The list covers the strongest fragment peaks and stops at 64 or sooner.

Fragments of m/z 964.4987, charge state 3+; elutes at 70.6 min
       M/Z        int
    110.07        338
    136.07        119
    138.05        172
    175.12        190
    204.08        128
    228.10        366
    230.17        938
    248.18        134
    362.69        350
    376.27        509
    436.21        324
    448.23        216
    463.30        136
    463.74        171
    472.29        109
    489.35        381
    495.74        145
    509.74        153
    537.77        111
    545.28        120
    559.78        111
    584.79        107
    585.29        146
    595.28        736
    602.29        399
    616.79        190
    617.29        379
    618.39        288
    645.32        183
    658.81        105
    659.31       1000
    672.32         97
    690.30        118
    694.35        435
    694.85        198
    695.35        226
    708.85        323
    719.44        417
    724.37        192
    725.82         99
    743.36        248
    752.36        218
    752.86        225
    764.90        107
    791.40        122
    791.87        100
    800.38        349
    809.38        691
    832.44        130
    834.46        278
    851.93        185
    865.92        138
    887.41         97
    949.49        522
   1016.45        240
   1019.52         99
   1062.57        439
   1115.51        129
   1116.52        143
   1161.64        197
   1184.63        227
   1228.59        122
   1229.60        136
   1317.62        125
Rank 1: [+229.1629]-W[+31.9898]RVENQENVSNLVIDDTELK[+229.1629]
Confidence: 90%
Other contenders: none in contention
Modified residues: a TMT 6/10/11-plex tag on the N-terminus, dioxidation on W1 and a TMT 6/10/11-plex tag on K20 | Monoisotopic mass: 2890.5078 Da | Matched intensity: 51% | Bond coverage: 16 of 19 | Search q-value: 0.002 | Source protein: Adenylyl cyclase-associated protein 1 (Cap1, P40124) | Position in protein: 328-347 | Protein's organism: Mus musculus | Observed mass: 2890.474 Da | Residues whose order the peaks leave open: R2-E4, N5-Q6
Peaks accounted for: tag ion 230.17, y(1) 376.27, b(1) 448.23, y(2) 489.35, b(6)^2 537.77, b(7)^2 602.29, y(3) 618.39, b(8)^2 659.31, b(9)^2 708.85, y(4) 719.44, b(10)-18^2 743.36, b(10)^2 752.36, b(10)^2 isotope 752.86, b(11)-18^2 800.38, b(11)^2 809.38, b(4) 832.44, y(5) 834.46, b(12)^2 865.92, y(6) 949.49, y(7) 1062.57, y(8) 1161.64, b(8) 1317.62

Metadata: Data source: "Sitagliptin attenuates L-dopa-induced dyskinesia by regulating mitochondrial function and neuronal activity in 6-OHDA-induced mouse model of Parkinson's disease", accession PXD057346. This one is from Mus musculus. Sample conditions: run type: fraction series; material: striatum; mixed conditions: vehicle + L-dopa and sitagliptin + L-dopa; fraction: fraction 09. The digest was prepared with trypsin. How were the spectra acquired? On Orbitrap Exploris 240, using HCD.